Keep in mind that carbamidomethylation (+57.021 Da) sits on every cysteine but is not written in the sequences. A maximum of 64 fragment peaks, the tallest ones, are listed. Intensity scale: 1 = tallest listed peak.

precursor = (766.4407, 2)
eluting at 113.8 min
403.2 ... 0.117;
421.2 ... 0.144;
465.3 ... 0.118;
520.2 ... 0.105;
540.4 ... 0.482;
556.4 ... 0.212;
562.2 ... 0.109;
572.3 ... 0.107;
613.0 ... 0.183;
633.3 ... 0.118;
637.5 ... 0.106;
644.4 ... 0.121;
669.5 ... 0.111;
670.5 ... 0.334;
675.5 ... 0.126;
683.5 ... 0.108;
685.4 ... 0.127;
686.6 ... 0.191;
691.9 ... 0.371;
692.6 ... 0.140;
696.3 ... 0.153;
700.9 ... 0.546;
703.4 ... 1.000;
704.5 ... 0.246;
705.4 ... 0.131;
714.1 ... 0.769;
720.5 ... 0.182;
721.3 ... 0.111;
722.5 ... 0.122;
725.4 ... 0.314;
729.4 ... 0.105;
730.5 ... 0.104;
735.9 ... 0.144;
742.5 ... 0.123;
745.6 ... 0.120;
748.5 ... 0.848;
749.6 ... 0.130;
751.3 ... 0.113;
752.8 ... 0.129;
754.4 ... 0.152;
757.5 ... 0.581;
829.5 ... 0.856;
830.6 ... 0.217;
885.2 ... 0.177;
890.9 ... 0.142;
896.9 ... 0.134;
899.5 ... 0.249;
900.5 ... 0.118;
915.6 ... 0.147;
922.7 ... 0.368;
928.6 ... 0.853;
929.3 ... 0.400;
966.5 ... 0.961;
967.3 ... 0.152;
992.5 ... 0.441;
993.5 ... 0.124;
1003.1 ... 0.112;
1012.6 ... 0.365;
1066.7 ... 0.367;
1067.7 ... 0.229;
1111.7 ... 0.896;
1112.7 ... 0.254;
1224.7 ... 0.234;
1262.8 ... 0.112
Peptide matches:
#1 KQIGLYPVLVIDSS [0.99]
Modified residues: none | Error: +0.7 ppm | Intensity explained: 45% | Measured neutral mass: 1530.867 Da | Stretches of unproven order: K1-L5, P7-V8
Peaks accounted for: 403.2 [y4-H2O], 421.2 [y4], 520.2 [y5], 540.4 [b5], 633.3 [y6], 670.5 [b12^2], 685.4 [b6-H2O], 703.4 [b6], 704.5 [b6+i], 714.1 [b13^2], 757.5 [parent-H2O^2], 829.5 [y8], 830.6 [y8+i], 899.5 [b8], 900.5 [b8+i], 992.5 [y9], 993.5 [y9+i], 1012.6 [b9], 1111.7 [b10], 1112.7 [b10+i], 1224.7 [b11]

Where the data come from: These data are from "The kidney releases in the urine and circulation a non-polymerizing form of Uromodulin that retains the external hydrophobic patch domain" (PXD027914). The specimen is from Homo sapiens. Recorded for this sample: method: Orbitrap Fusion Lumos, chymotrypsin digest, CID. Cleaved with chymotrypsin. The technique used to fragment the peptides was CID. Fragment m/z values are accurate only to about 0.5.